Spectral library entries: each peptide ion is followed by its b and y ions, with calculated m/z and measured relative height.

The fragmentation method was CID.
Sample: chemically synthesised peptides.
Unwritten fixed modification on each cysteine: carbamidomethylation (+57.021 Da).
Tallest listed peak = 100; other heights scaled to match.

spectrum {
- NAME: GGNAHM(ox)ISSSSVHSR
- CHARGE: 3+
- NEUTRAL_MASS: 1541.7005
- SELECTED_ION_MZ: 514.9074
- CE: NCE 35
Mass | relative abundance | Annotation
:--- | :--- | :---
175.119 | 5 | y1
200.109 | 15 | y3²⁺
229.093 | 5 | b3
249.643 | 10 | y4²⁺
262.151 | 30 | y2
293.159 | 15 | y5²⁺
300.130 | 10 | b4
336.675 | 25 | y6²⁺
349.158 | 5 | b7²⁺
380.191 | 25 | y7²⁺
392.674 | 25 | b8²⁺
399.210 | 100 | y3
423.707 | 20 | y8²⁺
436.190 | 15 | b9²⁺
437.189 | 15 | b5
479.706 | 10 | b10²⁺
480.249 | 20 | y9²⁺
498.278 | 55 | y4
553.767 | 25 | y10²⁺
584.225 | 10 | b6
585.310 | 55 | y5
622.296 | 55 | y11²⁺
641.286 | 30 | b13²⁺
657.815 | 25 | y12²⁺
672.342 | 45 | y6
684.802 | 10 | b14²⁺
697.309 | 20 | b7
714.836 | 15 | y13²⁺
759.374 | 55 | y7
784.341 | 15 | b8
846.406 | 20 | y8
871.373 | 10 | b9
1045.437 | 5 | b11
}

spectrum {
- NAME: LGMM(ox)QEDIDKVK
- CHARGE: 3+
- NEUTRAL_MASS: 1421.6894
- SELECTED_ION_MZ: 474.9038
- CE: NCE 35
Mass | relative abundance | Annotation
:--- | :--- | :---
171.113 | 2 | b2
187.642 | 2 | y3²⁺
246.181 | 2 | y2
302.153 | 5 | b3
359.211 | 5 | y6²⁺
374.276 | 3 | y3
449.189 | 3 | b4
487.761 | 2 | y8²⁺
489.303 | 10 | y4
561.279 | 11 | y9²⁺
577.247 | 3 | b5
602.387 | 5 | y5
626.799 | 22 | y10²⁺
638.799 | 3 | b11²⁺
655.310 | 100 | y11²⁺
706.290 | 3 | b6
717.414 | 5 | y6
821.317 | 8 | b7
1049.428 | 1 | b9
}

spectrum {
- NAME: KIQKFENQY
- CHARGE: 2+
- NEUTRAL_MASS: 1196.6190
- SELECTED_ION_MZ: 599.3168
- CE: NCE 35
Mass | relative abundance | Annotation
:--- | :--- | :---
182.081 | 6 | y1
242.186 | 29 | b2
249.674 | 5 | b4²⁺
310.140 | 17 | y2
370.245 | 75 | b3
387.729 | 10 | b6²⁺
414.698 | 2 | y6²⁺
424.183 | 29 | y3
444.751 | 29 | b7²⁺
498.340 | 70 | b4
508.780 | 92 | b8²⁺
535.269 | 21 | y8²⁺
553.225 | 10 | y4
645.408 | 35 | b5
700.294 | 32 | y5
774.451 | 81 | b6
828.389 | 70 | y6
888.494 | 70 | b7
956.447 | 92 | y7
1016.552 | 10 | b8
1069.531 | 100 | y8
}

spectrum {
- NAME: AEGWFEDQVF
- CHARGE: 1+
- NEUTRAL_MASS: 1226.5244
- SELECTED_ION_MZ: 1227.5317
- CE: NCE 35
Mass | relative abundance | Annotation
:--- | :--- | :---
444.188 | 2 | b4
591.256 | 3 | b5
637.283 | 1 | y5
720.299 | 6 | b6
784.351 | 4 | y6
835.326 | 10 | b7
963.384 | 21 | b8
970.430 | 1 | y7
1027.452 | 8 | y8
1062.453 | 100 | b9
}